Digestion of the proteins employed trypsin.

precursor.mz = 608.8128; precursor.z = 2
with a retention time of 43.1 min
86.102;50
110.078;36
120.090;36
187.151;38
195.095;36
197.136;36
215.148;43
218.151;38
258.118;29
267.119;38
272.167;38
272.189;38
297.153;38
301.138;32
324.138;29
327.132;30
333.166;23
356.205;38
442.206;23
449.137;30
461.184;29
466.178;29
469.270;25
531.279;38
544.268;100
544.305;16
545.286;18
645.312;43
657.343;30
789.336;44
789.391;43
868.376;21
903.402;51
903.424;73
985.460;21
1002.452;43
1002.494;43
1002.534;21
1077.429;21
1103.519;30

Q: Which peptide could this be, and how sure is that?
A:
- LTVNGSNQMPR (secure)

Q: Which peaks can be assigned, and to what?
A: [(903.402, "y8"), (1002.494, "y9"), (645.312, "y5"), (272.167, "y2"), (531.279, "y4"), (1103.519, "y10"), (985.460, "y9-17")]

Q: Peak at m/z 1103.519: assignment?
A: m/z 1103.519, ion y10, the last 10 residues (TVNGSNQMPR), charge 1+.

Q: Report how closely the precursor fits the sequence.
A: By calculation the m/z is 608.8088, which means an error of +6.6 ppm.